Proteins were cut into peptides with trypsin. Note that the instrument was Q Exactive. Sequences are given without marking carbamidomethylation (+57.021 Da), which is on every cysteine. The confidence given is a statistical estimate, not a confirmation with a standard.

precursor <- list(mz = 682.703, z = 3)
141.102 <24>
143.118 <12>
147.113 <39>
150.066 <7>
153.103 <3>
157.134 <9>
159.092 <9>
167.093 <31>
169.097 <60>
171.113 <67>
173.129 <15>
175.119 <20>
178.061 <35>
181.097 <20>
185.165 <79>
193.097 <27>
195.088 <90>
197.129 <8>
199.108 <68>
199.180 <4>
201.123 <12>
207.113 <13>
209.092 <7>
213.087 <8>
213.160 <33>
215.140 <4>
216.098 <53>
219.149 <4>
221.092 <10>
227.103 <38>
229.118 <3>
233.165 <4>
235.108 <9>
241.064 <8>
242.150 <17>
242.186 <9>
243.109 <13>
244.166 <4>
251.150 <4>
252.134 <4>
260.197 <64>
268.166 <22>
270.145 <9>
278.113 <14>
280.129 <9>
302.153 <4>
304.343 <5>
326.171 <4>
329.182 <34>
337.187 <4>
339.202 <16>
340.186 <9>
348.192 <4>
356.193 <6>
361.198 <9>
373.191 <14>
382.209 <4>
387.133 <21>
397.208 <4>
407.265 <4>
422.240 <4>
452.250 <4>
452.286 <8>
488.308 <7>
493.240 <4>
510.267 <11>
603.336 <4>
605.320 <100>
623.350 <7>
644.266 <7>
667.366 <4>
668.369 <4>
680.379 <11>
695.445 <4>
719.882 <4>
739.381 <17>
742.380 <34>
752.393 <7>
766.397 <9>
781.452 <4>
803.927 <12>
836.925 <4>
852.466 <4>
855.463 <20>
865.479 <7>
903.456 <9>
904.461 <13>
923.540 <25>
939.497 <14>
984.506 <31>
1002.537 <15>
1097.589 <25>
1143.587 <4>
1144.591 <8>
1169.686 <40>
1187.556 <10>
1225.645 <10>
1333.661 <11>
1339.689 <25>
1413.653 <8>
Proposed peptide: AGLPTPAVNQIELHPFWR (confidence 99%)
PTMs: none
Calculated mass: 2045.0847 Da
Matched intensity: 20%
Bonds covered: 13 of 17
Neutral mass: 2045.087 Da
Peak labels: y1 at 175.119, y2 at 361.198, y4 at 605.320, y5 at 742.380, y6 at 855.463, y7 at 984.506, y8 at 1097.589, y9 at 1225.645, y10 at 1339.689, y11²⁺ at 719.882, y13²⁺ at 803.927, b3 at 242.150, b4 at 339.202, b5-H2O at 422.240, immonium W at 159.092